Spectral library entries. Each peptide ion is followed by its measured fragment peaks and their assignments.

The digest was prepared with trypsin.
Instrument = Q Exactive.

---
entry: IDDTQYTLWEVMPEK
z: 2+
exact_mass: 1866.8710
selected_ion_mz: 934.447
mass_to_charge: [101.07, 102.06, 119.08, 129.10, 130.09, 136.08, 147.11, 155.08, 155.12, 159.09, 175.12, 183.11, 185.17, 189.09, 197.13, 199.07, 199.11, 200.14, 201.12, 211.14, 215.14, 217.08, 227.10, 228.13, 229.12, 230.11, 231.06, 239.15, 246.18, 247.11, 258.15, 276.15, 298.14, 298.18, 300.17, 314.10, 316.13, 321.18, 327.13, 331.13, 332.11, 344.15, 355.20, 358.14, 373.21, 375.17, 391.65, 415.20, 442.16, 443.18, 445.19, 460.17, 504.25, 530.27, 603.32, 629.32, 732.35, 918.44, 991.13, 1132.57, 1295.64]
intensity: [6, 4, 4, 19, 10, 19, 25, 3, 2, 7, 4, 4, 4, 9, 5, 3, 5, 12, 6, 3, 10, 14, 26, 7, 18, 8, 6, 13, 4, 3, 7, 5, 3, 3, 3, 14, 17, 5, 4, 4, 5, 6, 3, 3, 100, 4, 3, 7, 6, 6, 5, 5, 30, 4, 9, 4, 6, 9, 5, 7, 7]
label: ["imm Q", "imm E", null, "y1-18", "y1-17", "imm Y", "y1", null, null, "imm W", null, null, null, "internal-DT-28", "internal-TL-18", "internal-DT-18", "internal-PE-28", null, "a2", null, "internal-TL", "internal-DT", "internal-PE", null, "b2", "internal-TQ", "internal-DD", null, null, null, "y2-18", "y2", null, null, "internal-LW", "internal-DDT-18", "internal-WE", null, null, null, "internal-DDT", "b3", "y3-18", "internal-MPE", "y3", null, null, "internal-WEV", null, null, "b4", "internal-DDTQ", "y4", null, "y5", null, "y6", "y7", null, "y9", "y10"]
ID confidence: 0.99

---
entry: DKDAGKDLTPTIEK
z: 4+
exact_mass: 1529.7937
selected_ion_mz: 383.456
mass_to_charge: [101.11, 102.06, 110.07, 120.08, 129.07, 129.10, 130.09, 136.08, 139.09, 147.11, 157.10, 159.08, 167.12, 169.13, 171.11, 181.10, 184.11, 187.07, 187.14, 197.13, 199.11, 201.12, 207.11, 209.09, 215.14, 225.12, 226.12, 227.10, 229.12, 240.13, 243.13, 244.13, 244.17, 254.11, 258.15, 272.12, 276.16, 301.15, 303.21, 341.15, 359.16, 371.24, 372.19, 389.24, 422.21, 430.19, 441.23, 457.28, 463.73, 469.21, 472.28, 487.22, 490.29, 500.27, 504.24, 534.27, 569.32, 587.34, 615.31, 712.32, 730.33, 815.42, 916.47, 1549.00]
intensity: [3, 3, 2, 5, 3, 100, 17, 7, 5, 25, 3, 4, 2, 4, 5, 9, 2, 3, 9, 8, 11, 16, 3, 11, 9, 3, 17, 4, 3, 11, 3, 9, 5, 3, 29, 3, 18, 5, 3, 5, 9, 6, 5, 12, 2, 3, 3, 2, 2, 4, 2, 8, 9, 12, 2, 4, 2, 17, 2, 8, 11, 7, 2, 2]
label: ["imm K", "imm E", null, null, "internal-AG", "y1-18", "y1-17", null, null, "y1", null, "internal-DA-28", null, null, "internal-TP-28", "internal-TP-18", null, "internal-DA", "internal-LT-28", "internal-LT-18", "internal-TP", "internal-DL-28", null, null, "internal-LT", "internal-IE-18", "b2-18", "b2-17", "internal-DL", null, "internal-IE", "b2", null, null, "y2-18", null, "y2", "internal-GKD", null, "b3-18", "b3", null, "internal-KDAG", "y3", "b8^2", "b4", null, null, "b9-18^2", "b5-18", "y4-18", "b5", "y4", null, null, null, null, "y5", "b6", "b7-18", "b7", null, null, null]
ID confidence: 0.99

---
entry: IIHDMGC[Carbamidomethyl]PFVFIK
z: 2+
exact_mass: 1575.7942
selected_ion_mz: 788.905
mass_to_charge: [102.06, 104.05, 110.07, 117.10, 120.08, 129.10, 130.09, 136.08, 147.11, 153.10, 171.11, 172.07, 191.12, 200.14, 201.11, 201.12, 203.12, 204.14, 211.11, 217.13, 219.11, 228.13, 229.10, 229.12, 245.13, 251.12, 251.15, 253.09, 258.11, 260.20, 285.16, 300.16, 340.15, 343.14, 357.18, 364.24, 366.12, 374.24, 407.27, 503.28, 616.24, 750.45, 779.39, 784.36, 827.36, 845.30, 944.36, 969.46, 1071.47, 1094.52, 1098.55, 1126.99, 1127.51, 1161.53, 1175.53, 1176.01, 1213.56, 1214.58, 1260.60, 1280.63, 1350.64, 1443.67, 1734.83, 2122.94]
intensity: [8, 26, 86, 34, 100, 49, 20, 18, 48, 30, 14, 33, 24, 7, 38, 26, 21, 26, 31, 8, 30, 80, 17, 9, 7, 9, 7, 45, 19, 22, 29, 8, 21, 18, 54, 27, 7, 13, 27, 7, 8, 9, 20, 8, 11, 8, 7, 8, 23, 9, 18, 8, 8, 33, 16, 11, 11, 9, 19, 12, 60, 11, 32, 75]
label: [null, "imm M", "imm H", null, "imm F", "y1-18", "y1-17", null, "y1", null, null, null, null, null, null, null, null, null, null, null, null, null, null, null, null, null, null, null, null, "y2", null, null, null, null, null, "b3", null, null, "y3", null, null, "y6", null, null, "b7", null, null, null, "b9", null, "y9", null, null, null, null, null, null, null, null, null, "y11", null, null, null]
ID confidence: 0.99

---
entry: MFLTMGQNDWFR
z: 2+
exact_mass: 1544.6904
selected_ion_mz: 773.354
mass_to_charge: [104.05, 120.08, 129.10, 130.07, 132.08, 141.87, 157.10, 159.09, 175.12, 180.56, 180.89, 187.15, 206.10, 215.14, 233.10, 233.17, 251.12, 279.12, 298.30, 322.19, 344.20, 392.20, 416.16, 442.25, 508.27, 623.30, 738.34, 865.39, 906.39, 922.42, 1053.46, 1154.50, 1156.52, 1212.25, 1267.58]
intensity: [22, 30, 2, 5, 4, 2, 4, 2, 22, 2, 2, 4, 25, 5, 3, 3, 100, 46, 2, 4, 3, 4, 3, 7, 31, 3, 3, 4, 4, 41, 23, 47, 3, 3, 28]
label: ["imm M", "imm F", null, null, null, null, null, "imm W", "y1", null, null, "internal-LT-28", null, "internal-LT", "internal-TM", null, "a2", "b2", null, "y2", null, "b3", "internal-NDW", null, "y3", "y4", null, "y6", "b8-17", "y7", "y8", "y9", null, null, "y10"]
ID confidence: 0.99

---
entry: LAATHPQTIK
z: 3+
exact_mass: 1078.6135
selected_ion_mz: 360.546
mass_to_charge: [100.08, 102.06, 110.07, 115.09, 129.10, 130.09, 136.09, 137.08, 138.07, 143.08, 145.10, 147.11, 157.13, 159.11, 164.08, 167.09, 169.13, 175.12, 185.13, 187.15, 193.11, 198.12, 211.12, 212.10, 221.10, 222.09, 226.12, 235.12, 239.11, 248.12, 260.20, 271.14, 274.13, 283.14, 292.14, 306.16, 309.16, 310.15, 327.17, 335.18, 345.17, 353.20, 363.18, 381.19, 389.17, 412.26, 422.24, 440.25, 464.22, 471.29, 472.28, 489.31, 551.32, 568.34, 586.36, 606.28, 618.30, 636.31, 689.34, 705.41, 707.35, 723.41, 824.46, 857.57]
intensity: [4, 2, 100, 20, 33, 34, 6, 4, 3, 10, 5, 39, 26, 6, 3, 6, 3, 2, 8, 6, 5, 5, 8, 3, 3, 3, 25, 10, 15, 6, 6, 9, 9, 5, 6, 6, 23, 7, 34, 8, 8, 11, 8, 12, 7, 3, 8, 8, 4, 3, 5, 3, 3, 7, 80, 8, 8, 3, 13, 10, 6, 20, 6, 4]
label: [null, null, "imm H", "internal-AA-28", "y1-18", "y1-17", null, null, null, "internal-AA", null, "y1", "a2", null, null, null, null, null, "b2", null, null, "internal-PQ-28", "internal-TH-28", null, "internal-TH-18", null, "internal-PQ", "internal-HP", "internal-TH", null, "y2", null, null, null, "internal-ATH-18", null, "internal-PQT-18", "internal-ATH", "internal-PQT", null, null, null, "internal-HPQ", "internal-AATH", null, null, null, "internal-PQTI", "internal-THPQ", "y4-18", "y4-17", "y4", null, "y5-18", "y5", null, null, null, null, "y6-18", null, "y6", "y7", null]
ID confidence: 0.99

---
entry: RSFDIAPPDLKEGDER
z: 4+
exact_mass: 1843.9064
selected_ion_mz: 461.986
mass_to_charge: [101.07, 102.06, 112.09, 120.08, 126.06, 129.10, 130.09, 132.08, 136.08, 141.10, 143.05, 143.12, 147.11, 158.09, 175.12, 185.09, 195.11, 201.12, 207.11, 213.09, 221.13, 230.08, 240.14, 249.12, 259.12, 262.14, 274.12, 275.21, 277.12, 284.12, 292.17, 304.16, 310.14, 310.18, 314.17, 317.18, 359.03, 361.21, 391.21, 401.17, 434.25, 476.21, 489.21, 496.28, 506.24, 525.30, 526.26, 545.33, 605.26, 611.30, 619.32, 639.34, 654.34, 662.37, 674.38, 688.35, 690.36, 733.35, 754.38, 755.37, 846.43, 961.46, 1058.52, 1155.56]
intensity: [4, 12, 4, 25, 4, 51, 9, 6, 15, 5, 7, 14, 16, 4, 15, 6, 5, 6, 10, 22, 42, 4, 5, 9, 7, 9, 12, 4, 4, 4, 4, 47, 7, 15, 5, 5, 8, 5, 4, 4, 10, 8, 6, 5, 100, 4, 4, 6, 14, 11, 29, 4, 5, 6, 12, 6, 9, 12, 9, 3, 17, 7, 31, 19]
label: [null, "imm E", "imm R-17", "imm F", null, null, null, null, null, null, null, null, null, "y1-17", "y1", "internal-PD-28", "internal-PP", null, null, "internal-PD", null, null, null, null, null, null, null, null, null, null, null, "y2", "internal-PPD", null, null, null, null, null, "b3", null, null, "y4", "b4-17", null, "b4", null, null, null, "y5", null, "b5", null, null, "a6", null, null, "b6", "y6", null, null, "y7", "y8", "y9", "y10"]
ID confidence: 0.99